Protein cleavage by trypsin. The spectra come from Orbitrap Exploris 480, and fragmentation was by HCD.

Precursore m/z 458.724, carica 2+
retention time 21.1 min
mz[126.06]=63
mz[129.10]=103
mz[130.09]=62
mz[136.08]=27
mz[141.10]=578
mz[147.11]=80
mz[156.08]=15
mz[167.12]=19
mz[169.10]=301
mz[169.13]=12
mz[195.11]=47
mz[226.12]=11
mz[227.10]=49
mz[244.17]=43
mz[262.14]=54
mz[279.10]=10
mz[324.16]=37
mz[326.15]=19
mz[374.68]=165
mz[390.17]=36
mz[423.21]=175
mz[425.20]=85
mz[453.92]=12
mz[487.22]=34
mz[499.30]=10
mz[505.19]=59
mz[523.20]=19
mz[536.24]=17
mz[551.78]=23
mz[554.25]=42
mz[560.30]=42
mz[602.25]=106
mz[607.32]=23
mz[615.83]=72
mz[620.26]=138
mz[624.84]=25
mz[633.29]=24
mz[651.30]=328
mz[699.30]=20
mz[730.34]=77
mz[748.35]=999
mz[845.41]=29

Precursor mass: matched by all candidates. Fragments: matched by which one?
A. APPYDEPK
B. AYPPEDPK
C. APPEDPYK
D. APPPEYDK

Choice D, APPPEYDK.

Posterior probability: 99%
Interpreted peaks:
ion	m/z
y1	147.11
y2	262.14
y3	425.20
y4	554.25
y5	651.30
y5^2	326.15
y6	748.35
y6^2	374.68
y7	845.41
y7^2	423.21
b2	169.10
y1-H2O	129.10
y1-NH3	130.09
y4-H2O	536.24
y5-H2O	633.29
y6-H2O	730.34
a2	141.10
int(PP-CO)	167.12
int(PP)	195.11
int(PE)	227.10
int(YD)	279.10
int(PPE)	324.16
int(PEY)	390.17
int(PPEY)	487.22
int(PEYD)	505.19
int(PPEYD)	602.25
int(PPPEYD)	699.30
Y immonium	136.08